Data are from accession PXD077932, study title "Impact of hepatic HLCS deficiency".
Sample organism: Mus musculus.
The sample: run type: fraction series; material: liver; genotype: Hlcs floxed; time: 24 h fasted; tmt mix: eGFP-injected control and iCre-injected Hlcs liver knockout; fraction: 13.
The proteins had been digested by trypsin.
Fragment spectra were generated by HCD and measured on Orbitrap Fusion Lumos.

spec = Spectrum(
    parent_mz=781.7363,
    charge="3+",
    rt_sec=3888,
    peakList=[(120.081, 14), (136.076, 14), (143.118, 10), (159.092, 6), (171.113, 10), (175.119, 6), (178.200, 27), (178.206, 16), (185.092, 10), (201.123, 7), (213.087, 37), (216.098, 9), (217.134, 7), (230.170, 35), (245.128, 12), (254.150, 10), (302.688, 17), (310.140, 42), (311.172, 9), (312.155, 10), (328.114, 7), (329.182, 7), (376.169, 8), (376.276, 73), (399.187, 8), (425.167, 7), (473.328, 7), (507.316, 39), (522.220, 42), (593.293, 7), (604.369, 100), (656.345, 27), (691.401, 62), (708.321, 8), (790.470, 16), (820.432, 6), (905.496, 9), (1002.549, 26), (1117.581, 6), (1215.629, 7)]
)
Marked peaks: y1 = 376.28; y2 = 507.32; y3 = 604.37; y3^2 = 302.69; y4 = 691.40; y5 = 790.47; y6 = 905.50; y7 = 1002.55; y8 = 1117.58; y10^2 = 656.35; b2 = 171.11; b4 = 329.18; b4-H2O = 311.17; a2 = 143.12; int SP = 185.09; int SL = 201.12; int PD = 213.09; int NT = 216.10; int PF-CO = 217.13; int PF = 245.13; int PPD = 310.14; int PDV = 312.16; int DPD = 328.11; int PFM = 376.17; int PDVS = 399.19; int PDPD = 425.17; int PPDPD = 522.22; imm F = 120.08; intact tag = 230.17
ID: AVASLNTPFMPPDPDVSPMK[TMT6plex]
Chance of being right: 99%
Competing matches: none
Monoisotopic mass: 2342.1853 Da
Explained intensity: 85%
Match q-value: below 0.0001
Protein match: Bifunctional epoxide hydrolase 2 (Ephx2, P34914)
Location: 352-371
Species: Mus musculus
Precursor neutral mass: 2342.187 Da
Residues the ladder does not order: A1-V2, A3-S4, L5-M10